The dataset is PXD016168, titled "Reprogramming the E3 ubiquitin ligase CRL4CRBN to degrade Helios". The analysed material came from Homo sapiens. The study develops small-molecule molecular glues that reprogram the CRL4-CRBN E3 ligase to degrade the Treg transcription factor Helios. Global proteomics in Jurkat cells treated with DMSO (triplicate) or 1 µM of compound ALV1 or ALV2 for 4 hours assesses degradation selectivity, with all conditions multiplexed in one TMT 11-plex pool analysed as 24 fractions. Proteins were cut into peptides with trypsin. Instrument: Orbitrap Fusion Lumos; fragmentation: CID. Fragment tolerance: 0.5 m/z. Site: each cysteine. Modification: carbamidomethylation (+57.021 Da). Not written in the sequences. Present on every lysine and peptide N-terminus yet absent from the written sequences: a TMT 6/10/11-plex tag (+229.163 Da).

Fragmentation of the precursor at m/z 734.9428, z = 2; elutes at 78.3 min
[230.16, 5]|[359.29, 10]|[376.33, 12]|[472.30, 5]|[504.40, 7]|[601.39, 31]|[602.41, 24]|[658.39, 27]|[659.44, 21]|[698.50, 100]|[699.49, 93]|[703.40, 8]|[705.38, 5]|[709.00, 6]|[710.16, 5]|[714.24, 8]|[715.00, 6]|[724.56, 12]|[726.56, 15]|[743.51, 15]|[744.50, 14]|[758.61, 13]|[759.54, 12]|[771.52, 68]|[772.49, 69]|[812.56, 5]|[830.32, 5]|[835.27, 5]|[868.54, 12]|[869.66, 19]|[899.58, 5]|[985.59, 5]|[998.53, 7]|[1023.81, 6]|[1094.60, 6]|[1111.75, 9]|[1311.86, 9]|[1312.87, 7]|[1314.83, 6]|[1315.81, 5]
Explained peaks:
  376.33 y1+ +K
  504.40 y3+ +GA
  698.50 y5+ +PP
  359.29 b1+ +E
  472.30 b2+ +L
  658.39 b4+ +EG
  771.52 b5+ +L
  743.51 a5+
  601.39 y4+ or b3+
  868.54 y7+ or b6+
Best match: ELEGLPPGAK
Est. probability: 99%
Modifications: only the fixed ones
Calculated mass: 1467.8703 Da
Bonds covered: 6 of 9
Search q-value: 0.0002
Protein: Zinc finger protein 280C (ZNF280C, Q8ND82)
Protein positions: 500-509
Species: Homo sapiens